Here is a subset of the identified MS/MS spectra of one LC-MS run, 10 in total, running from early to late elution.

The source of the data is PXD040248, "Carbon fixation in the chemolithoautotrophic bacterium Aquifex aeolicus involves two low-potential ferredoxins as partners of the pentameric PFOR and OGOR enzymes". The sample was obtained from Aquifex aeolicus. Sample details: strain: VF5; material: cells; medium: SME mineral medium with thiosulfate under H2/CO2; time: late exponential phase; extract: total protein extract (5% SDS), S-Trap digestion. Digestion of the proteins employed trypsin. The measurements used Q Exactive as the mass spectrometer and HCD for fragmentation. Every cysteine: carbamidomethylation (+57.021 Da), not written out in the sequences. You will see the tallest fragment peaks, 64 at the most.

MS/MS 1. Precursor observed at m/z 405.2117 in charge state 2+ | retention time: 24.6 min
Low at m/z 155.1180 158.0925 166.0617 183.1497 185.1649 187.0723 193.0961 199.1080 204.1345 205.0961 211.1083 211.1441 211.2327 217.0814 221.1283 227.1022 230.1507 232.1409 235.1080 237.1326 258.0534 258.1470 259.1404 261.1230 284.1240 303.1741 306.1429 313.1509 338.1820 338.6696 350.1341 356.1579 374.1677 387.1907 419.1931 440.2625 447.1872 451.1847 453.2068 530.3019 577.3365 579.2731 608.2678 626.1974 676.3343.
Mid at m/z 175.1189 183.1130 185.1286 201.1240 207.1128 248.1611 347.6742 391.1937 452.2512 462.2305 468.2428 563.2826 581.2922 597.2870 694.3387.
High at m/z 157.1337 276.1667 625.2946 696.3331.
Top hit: LAYADTR
Chance of being right: 99%
Assigned peaks: 157.1337 [a2] | 158.0925 [y1-NH3] | 175.1189 [y1] | 185.1286 [b2] | 187.0723 [internal AD] | 207.1128 [internal AY-CO] | 217.0814 [internal DT] | 235.1080 [internal AY] | 259.1404 [y2-NH3] | 276.1667 [y2] | 306.1429 [internal AYA] | 313.1509 [y5 2+] | 350.1341 [internal YAD] | 374.1677 [y3-NH3] | 391.1937 [y3] | 451.1847 [internal YADT] | 462.2305 [y4] | 608.2678 [y5-NH3] | 625.2946 [y5] | 696.3331 [y6]

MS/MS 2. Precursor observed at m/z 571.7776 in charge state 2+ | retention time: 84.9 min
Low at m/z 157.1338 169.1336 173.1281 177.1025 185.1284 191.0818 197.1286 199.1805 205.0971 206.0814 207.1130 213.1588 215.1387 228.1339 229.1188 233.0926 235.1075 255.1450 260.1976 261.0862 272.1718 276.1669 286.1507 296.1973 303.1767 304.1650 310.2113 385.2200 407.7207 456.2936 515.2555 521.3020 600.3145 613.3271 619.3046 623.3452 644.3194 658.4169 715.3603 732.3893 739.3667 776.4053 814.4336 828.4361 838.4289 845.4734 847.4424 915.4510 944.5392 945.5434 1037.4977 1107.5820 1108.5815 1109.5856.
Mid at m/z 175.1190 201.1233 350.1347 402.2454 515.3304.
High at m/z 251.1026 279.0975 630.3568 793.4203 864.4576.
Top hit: DYAYDIVQR
Chance of being right: 99%
Assigned peaks: 175.1190 [y1] | 201.1233 [internal DI-CO] | 207.1130 [internal YA-CO] | 213.1588 [internal IV] | 228.1339 [internal VQ] | 229.1188 [internal DI] | 235.1075 [internal YA] | 251.1026 [a2] | 261.0862 [b2-H2O] | 279.0975 [b2] | 286.1507 [y2-NH3] | 303.1767 [y2] | 350.1347 [b3] | 385.2200 [y3-NH3] | 402.2454 [y3] | 515.3304 [y4] | 613.3271 [y5-NH3] | 630.3568 [y5] | 793.4203 [y6] | 864.4576 [y7]

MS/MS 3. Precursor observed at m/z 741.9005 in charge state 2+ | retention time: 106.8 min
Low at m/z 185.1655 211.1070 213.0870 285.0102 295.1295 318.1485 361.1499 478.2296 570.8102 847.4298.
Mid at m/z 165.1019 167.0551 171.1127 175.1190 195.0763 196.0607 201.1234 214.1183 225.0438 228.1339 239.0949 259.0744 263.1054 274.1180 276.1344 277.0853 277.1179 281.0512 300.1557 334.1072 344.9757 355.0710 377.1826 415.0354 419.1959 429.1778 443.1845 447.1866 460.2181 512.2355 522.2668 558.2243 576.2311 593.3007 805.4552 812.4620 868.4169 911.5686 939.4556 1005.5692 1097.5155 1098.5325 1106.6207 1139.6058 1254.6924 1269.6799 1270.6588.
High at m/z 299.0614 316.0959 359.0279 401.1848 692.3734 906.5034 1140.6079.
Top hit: VNYTVTIVAPSYR
Chance of being right: 99%
Assigned peaks: 175.1190 [y1] | 214.1183 [b2] | 377.1826 [b3] | 460.2181 [b4-H2O] | 478.2296 [b4] | 522.2668 [y4] | 593.3007 [y5] | 692.3734 [y6] | 805.4552 [y7] | 906.5034 [y8] | 1005.5692 [y9] | 1106.6207 [y10] | 1269.6799 [y11]

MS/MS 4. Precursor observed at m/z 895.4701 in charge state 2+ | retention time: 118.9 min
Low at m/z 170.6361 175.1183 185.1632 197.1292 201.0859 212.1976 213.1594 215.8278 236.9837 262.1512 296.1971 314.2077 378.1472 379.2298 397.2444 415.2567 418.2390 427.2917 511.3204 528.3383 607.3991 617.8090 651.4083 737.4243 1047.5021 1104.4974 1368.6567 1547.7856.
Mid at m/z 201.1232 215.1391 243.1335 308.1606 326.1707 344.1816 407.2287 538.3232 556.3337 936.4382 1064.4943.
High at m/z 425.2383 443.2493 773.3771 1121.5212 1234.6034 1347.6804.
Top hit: EITVIIGQYPEEGVSR
Chance of being right: 99%
Assigned peaks: 175.1183 [y1] | 185.1632 [internal VI-CO] | 201.1232 [internal TV] | 213.1594 [internal VI] | 215.1391 [a2] | 243.1335 [b2] | 262.1512 [y2] | 296.1971 [internal ITV-H2O] | 314.2077 [internal ITV] | 326.1707 [b3-H2O] | 344.1816 [b3] | 415.2567 [a4] | 418.2390 [y4] | 425.2383 [b4-H2O] | 427.2917 [internal ITVI] | 443.2493 [b4] | 528.3383 [a5] | 538.3232 [b5-H2O] | 556.3337 [b5] | 617.8090 [y11 2+] | 651.4083 [b6-H2O] | 773.3771 [y7] | 936.4382 [y8] | 1064.4943 [y9] | 1104.4974 [y10-NH3] | 1121.5212 [y10] | 1234.6034 [y11] | 1347.6804 [y12] | 1547.7856 [y14]

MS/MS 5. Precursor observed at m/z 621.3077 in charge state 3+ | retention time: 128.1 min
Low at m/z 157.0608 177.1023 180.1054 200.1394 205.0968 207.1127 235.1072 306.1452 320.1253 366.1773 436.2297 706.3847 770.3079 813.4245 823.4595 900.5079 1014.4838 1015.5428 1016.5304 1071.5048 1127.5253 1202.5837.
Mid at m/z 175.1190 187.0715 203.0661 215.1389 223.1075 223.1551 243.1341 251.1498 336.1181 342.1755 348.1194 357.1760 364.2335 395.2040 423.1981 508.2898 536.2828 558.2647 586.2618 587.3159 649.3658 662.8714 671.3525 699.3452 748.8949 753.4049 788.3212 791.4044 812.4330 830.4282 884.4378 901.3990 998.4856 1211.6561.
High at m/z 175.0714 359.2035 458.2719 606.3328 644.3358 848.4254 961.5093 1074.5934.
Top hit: DSYGDIHIIGFGEVPSR
Chance of being right: 99%
Assigned peaks: 175.0714 [a2] | 175.1190 [y1] | 177.1023 [internal GF-CO] | 180.1054 [y3 2+] | 187.0715 [internal GE] | 203.0661 [b2] | 205.0968 [internal GF] | 223.1551 [internal IH-CO] | 251.1498 [internal IH] | 336.1181 [internal YGD] | 342.1755 [y3-NH3] | 348.1194 [b3-H2O] | 359.2035 [y3] | 364.2335 [internal IHI] | 366.1773 [internal DIH] | 423.1981 [internal GDIH] | 458.2719 [y4] | 587.3159 [y5] | 606.3328 [y11 2+] | 644.3358 [y6] | 662.8714 [y12 2+] | 748.8949 [y14 2+] | 770.3079 [b7-H2O] | 788.3212 [b7] | 791.4044 [y7] | 830.4282 [y15 2+] | 848.4254 [y8] | 901.3990 [b8] | 961.5093 [y9] | 1014.4838 [b9] | 1071.5048 [b10] | 1074.5934 [y10] | 1211.6561 [y11]

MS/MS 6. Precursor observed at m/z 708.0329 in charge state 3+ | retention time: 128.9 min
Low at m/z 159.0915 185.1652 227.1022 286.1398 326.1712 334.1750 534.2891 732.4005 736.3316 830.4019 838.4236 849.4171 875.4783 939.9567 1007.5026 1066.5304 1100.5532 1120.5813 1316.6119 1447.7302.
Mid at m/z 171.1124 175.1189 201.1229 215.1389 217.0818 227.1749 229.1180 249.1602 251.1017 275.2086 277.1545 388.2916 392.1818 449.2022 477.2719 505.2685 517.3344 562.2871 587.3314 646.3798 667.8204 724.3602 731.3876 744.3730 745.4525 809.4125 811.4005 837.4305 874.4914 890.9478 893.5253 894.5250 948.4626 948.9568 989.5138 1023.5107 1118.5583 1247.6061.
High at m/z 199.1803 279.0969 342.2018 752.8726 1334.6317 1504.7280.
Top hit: LLDYLGLSEEDEVEELKK
Chance of being right: 99%
Assigned peaks: 171.1124 [internal LG] | 199.1803 [a2] | 201.1229 [internal LS] | 217.0818 [internal SE] | 227.1749 [b2] | 229.1180 [internal LD] | 249.1602 [internal YL-CO] | 251.1017 [internal DY-CO] | 275.2086 [y2] | 277.1545 [internal YL] | 279.0969 [internal DY] | 334.1750 [internal YLG] | 342.2018 [b3] | 388.2916 [y3] | 392.1818 [internal LDY] | 449.2022 [internal DYLG] | 477.2719 [a4] | 505.2685 [b4] | 517.3344 [y4] | 646.3798 [y5] | 667.8204 [y11 2+] | 724.3602 [y12 2+] | 744.3730 [y13-NH3 2+] | 745.4525 [y6] | 752.8726 [y13 2+] | 809.4125 [y14 2+] | 874.4914 [y7] | 875.4783 [b8] | 890.9478 [y15 2+] | 939.9567 [y16-NH3 2+] | 948.4626 [y16 2+] | 948.9568 [y16 2+ iso1] | 989.5138 [y8] | 1100.5532 [y9-H2O] | 1118.5583 [y9] | 1247.6061 [y10] | 1316.6119 [y11-H2O] | 1334.6317 [y11] | 1447.7302 [y12] | 1504.7280 [y13]

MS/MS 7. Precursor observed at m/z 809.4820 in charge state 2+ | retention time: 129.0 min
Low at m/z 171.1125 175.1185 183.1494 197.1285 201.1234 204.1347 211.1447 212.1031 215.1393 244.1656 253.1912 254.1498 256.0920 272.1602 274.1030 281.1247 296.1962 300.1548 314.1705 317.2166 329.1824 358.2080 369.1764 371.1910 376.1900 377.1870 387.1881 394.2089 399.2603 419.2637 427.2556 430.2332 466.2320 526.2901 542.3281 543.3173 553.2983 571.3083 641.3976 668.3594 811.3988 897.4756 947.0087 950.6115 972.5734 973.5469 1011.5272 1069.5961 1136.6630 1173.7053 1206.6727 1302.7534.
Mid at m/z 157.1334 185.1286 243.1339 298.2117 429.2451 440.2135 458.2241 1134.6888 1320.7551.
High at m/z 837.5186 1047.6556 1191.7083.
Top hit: LAIEGSPIPVVIAGGPK
Chance of being right: 99%
Assigned peaks: 157.1334 [a2] | 183.1494 [internal PI-CO] | 185.1286 [b2] | 197.1285 [internal PV] | 211.1447 [internal PI] | 212.1031 [internal GGP] | 215.1393 [internal IE-CO] | 243.1339 [internal IE] | 244.1656 [y2] | 256.0920 [internal EGS-H2O] | 274.1030 [internal EGS] | 296.1962 [internal PVV] | 298.2117 [b3] | 300.1548 [internal IEG] | 314.1705 [internal AIE] | 358.2080 [y4] | 371.1910 [internal AIEG] | 387.1881 [internal IEGS] | 399.2603 [a4] | 419.2637 [y9 2+] | 427.2556 [b4] | 429.2451 [y5] | 542.3281 [y6] | 543.3173 [a6] | 553.2983 [b6-H2O] | 571.3083 [b6] | 641.3976 [y7] | 668.3594 [b7] | 837.5186 [y9] | 950.6115 [y10] | 1047.6556 [y11] | 1134.6888 [y12] | 1173.7053 [y13-H2O] | 1191.7083 [y13] | 1320.7551 [y14]

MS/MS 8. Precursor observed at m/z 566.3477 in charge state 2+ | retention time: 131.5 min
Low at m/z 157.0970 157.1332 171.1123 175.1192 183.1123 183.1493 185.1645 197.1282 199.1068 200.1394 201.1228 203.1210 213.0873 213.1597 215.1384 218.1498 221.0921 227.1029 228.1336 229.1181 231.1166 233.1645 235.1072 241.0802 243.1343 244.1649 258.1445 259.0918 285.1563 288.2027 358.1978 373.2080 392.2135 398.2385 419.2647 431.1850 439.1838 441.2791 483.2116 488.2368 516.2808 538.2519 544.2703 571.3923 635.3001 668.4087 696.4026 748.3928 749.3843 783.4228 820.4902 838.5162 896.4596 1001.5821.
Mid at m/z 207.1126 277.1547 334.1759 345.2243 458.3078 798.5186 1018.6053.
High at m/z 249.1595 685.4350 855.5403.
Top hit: LYGINIIGLR
Chance of being right: 99%
Assigned peaks: 171.1123 [internal GI] | 175.1192 [y1] | 200.1394 [internal IN-CO] | 221.0921 [internal YG] | 228.1336 [internal IN] | 249.1595 [a2] | 277.1547 [b2] | 285.1563 [internal GIN] | 288.2027 [y2] | 334.1759 [b3] | 345.2243 [y3] | 398.2385 [internal GINI] | 441.2791 [y4-NH3] | 458.3078 [y4] | 571.3923 [y5] | 668.4087 [y6-NH3] | 685.4350 [y6] | 798.5186 [y7] | 838.5162 [y8-NH3] | 855.5403 [y8] | 1001.5821 [y9-NH3] | 1018.6053 [y9]

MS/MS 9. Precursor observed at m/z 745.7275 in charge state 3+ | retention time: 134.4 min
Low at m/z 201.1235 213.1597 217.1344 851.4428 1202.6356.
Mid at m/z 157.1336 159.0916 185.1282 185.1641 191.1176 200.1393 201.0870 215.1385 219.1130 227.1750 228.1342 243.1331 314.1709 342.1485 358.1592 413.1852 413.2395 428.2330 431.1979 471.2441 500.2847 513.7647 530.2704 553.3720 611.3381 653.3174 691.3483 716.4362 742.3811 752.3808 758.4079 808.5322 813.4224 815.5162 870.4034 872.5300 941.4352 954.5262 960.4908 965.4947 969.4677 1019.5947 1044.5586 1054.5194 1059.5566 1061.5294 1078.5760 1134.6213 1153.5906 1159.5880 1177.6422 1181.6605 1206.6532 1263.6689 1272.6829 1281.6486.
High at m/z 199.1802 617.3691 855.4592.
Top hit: LAEVEDHFIVQVPFYTSLK
Chance of being right: 99%
Assigned peaks: 157.1336 [a2] | 185.1282 [b2] | 314.1709 [b3] | 358.1592 [internal EVE] | 413.2395 [b4] | 428.2330 [y7 2+] | 611.3381 [y5] | 758.4079 [y6] | 855.4592 [y7] | 941.4352 [b8] | 954.5262 [y8] | 1054.5194 [b9] | 1153.5906 [b10] | 1181.6605 [y10] | 1281.6486 [b11]
Probable second peptide in the scan: EAIVINVVYDIDK (2+), giving 201.0870 [b2] | 653.3174 [y5] | 752.3808 [y6] | 965.4947 [y8] | 1078.5760 [y9] | 1177.6422 [y10]

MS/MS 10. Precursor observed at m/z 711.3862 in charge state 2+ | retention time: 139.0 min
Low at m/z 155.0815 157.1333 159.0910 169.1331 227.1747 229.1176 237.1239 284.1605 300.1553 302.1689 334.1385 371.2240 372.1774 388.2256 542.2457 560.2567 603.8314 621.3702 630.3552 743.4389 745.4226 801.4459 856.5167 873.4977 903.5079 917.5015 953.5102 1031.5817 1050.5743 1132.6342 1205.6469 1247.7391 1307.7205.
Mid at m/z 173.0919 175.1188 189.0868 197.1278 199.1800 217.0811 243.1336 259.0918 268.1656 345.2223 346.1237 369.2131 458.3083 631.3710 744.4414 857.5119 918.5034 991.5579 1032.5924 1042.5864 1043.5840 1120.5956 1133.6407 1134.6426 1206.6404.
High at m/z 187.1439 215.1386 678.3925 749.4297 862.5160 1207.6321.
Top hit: TLSEEIAGYLGLR
Chance of being right: 99%
Assigned peaks: 175.1188 [y1] | 187.1439 [a2] | 189.0868 [internal SE-CO] | 197.1278 [b2-H2O] | 215.1386 [b2] | 217.0811 [internal SE] | 243.1336 [internal EI] | 259.0918 [internal EE] | 284.1605 [b3-H2O] | 302.1689 [b3] | 345.2223 [y3] | 346.1237 [internal SEE] | 372.1774 [internal EEI] | 458.3083 [y4] | 542.2457 [b5-H2O] | 560.2567 [b5] | 621.3702 [y5] | 678.3925 [y6] | 749.4297 [y7] | 862.5160 [y8] | 991.5579 [y9] | 1120.5956 [y10] | 1207.6321 [y11]